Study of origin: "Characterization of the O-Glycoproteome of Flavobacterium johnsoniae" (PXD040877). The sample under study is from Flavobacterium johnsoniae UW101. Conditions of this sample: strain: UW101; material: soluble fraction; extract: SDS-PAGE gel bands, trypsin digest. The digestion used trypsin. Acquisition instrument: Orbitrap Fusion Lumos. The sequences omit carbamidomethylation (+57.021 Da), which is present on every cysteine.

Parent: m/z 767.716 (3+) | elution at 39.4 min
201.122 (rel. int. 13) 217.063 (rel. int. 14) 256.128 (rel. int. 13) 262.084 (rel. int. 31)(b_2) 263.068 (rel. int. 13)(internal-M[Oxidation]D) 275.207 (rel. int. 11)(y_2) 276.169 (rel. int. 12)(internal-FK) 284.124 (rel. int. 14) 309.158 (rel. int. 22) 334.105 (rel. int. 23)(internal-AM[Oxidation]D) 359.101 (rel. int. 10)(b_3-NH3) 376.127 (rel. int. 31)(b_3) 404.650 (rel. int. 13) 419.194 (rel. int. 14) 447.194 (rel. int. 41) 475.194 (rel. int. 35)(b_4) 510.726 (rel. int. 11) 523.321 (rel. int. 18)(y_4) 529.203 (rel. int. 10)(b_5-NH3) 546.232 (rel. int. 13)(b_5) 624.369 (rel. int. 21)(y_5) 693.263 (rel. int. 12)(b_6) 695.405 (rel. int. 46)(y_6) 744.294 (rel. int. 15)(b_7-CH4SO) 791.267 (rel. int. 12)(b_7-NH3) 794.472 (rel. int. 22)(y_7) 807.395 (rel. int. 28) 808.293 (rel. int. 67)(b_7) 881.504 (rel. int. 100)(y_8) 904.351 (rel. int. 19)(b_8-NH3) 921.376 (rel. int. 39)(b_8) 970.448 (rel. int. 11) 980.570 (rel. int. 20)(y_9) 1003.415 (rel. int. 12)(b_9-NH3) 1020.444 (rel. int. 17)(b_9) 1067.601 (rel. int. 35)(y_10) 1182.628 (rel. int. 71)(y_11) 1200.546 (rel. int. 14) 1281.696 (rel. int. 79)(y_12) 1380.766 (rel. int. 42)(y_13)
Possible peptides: {"M[Oxidation]NNVAM[Oxidation]DIVVDSVSVATTFKK": "99%"}
Modifications: oxidation on M1 and oxidation on M6
Intensity explained: 80%
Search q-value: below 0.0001
Neutral mass: 2300.126 Da
Order not shown by the fragments: M1-N2, T18-F19